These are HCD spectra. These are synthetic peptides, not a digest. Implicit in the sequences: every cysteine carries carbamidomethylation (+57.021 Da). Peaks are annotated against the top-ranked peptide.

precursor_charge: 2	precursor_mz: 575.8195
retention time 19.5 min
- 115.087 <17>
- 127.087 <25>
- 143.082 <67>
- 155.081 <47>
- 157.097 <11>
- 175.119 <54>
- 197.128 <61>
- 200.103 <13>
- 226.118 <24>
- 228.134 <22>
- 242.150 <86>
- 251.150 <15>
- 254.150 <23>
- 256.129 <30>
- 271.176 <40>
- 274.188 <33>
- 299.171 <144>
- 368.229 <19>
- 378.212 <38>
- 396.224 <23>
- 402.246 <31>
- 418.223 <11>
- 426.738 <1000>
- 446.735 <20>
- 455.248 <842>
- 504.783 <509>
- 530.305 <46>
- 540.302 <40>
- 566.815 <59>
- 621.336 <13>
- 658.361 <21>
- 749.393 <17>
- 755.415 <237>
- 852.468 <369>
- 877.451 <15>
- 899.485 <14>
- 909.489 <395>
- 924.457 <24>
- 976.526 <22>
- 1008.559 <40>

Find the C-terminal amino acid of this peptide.
That is arginine (R).

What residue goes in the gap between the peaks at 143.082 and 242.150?
The difference is 99.068, which corresponds to valine (V), residue mass 99.068.

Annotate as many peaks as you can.
175.119 (y1 +R), 274.188 (y2 +V), 402.246 (y3 +Q), 530.305 (y4 +Q), 658.361 (y5 +Q), 755.415 (y6 +P), 378.212 (y6^2+), 852.468 (y7 +P), 426.738 (y7^2+), 909.489 (y8 +G), 455.248 (y8^2+), 1008.559 (y9 +V), 504.783 (y9^2+), 540.302 (y10^2+ +A), 143.082 (b2 +AA), 242.150 (b3 +V), 299.171 (b4 +G), 396.224 (b5 +P), 621.336 (b7 +PQ), 749.393 (b8 +Q), 877.451 (b9 +Q), 976.526 (b10 +V), 418.223 (y7-NH3^2+), 446.735 (y8-NH3^2+), 115.087 (a2), 271.176 (a4), 368.229 (a5), 566.815 (parent-H2O^2+), 127.087 (int(GP-CO)), 155.081 (int(GP)), 157.097 (int(VG)), 226.118 (int(PQ)), 228.134 (int(QV)), 254.150 (int(VGP))

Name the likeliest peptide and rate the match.
- AAVGPPQQQVR - 99%

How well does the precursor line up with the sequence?
Calculation gives m/z 575.8200, hence an error of -0.9 ppm.

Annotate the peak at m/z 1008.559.
m/z 1008.559 represents y9, namely the last 9 residues (VGPPQQQVR), charge 1+.

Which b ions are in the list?
b2, b3, b4, b5, b7, b8, b9 and b10.

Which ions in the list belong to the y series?
y1, y2, y3, y4, y5, y6, y7, y8, y9 and y10.